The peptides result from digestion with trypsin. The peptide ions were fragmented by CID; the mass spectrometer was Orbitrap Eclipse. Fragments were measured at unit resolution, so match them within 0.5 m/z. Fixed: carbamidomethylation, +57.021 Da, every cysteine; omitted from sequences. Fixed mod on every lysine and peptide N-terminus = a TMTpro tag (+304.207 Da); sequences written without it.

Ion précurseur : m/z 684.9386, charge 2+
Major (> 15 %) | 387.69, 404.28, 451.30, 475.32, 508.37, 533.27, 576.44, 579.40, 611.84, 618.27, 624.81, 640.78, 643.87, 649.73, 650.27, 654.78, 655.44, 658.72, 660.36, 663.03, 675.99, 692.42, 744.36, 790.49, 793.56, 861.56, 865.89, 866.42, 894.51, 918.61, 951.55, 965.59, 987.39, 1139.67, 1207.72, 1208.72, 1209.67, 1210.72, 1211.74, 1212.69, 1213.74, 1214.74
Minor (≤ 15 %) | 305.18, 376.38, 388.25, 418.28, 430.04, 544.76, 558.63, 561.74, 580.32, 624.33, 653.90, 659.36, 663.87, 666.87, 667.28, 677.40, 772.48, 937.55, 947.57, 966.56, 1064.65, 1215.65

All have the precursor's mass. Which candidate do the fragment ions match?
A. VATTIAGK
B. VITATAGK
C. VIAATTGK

VATTIAGK, candidate A. b and y ions matched in the spectrum: 14 for A, 10 for B and 7 for C.

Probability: 0.99
Peaks accounted for:
parent-H2O++	675.99
y7	965.59
y3	579.40
b1	404.28
y2	508.37
b5	790.49
b6	861.56
y6	894.51
b2	475.32
b3	576.44
y5	793.56
y1	451.30
b7	918.61
y4	692.42
a1	376.38
b5-H2O	772.48
y7 iso1	966.56
y3 iso1	580.32
b4-H2O	659.36
y7-H2O	947.57
b4	677.40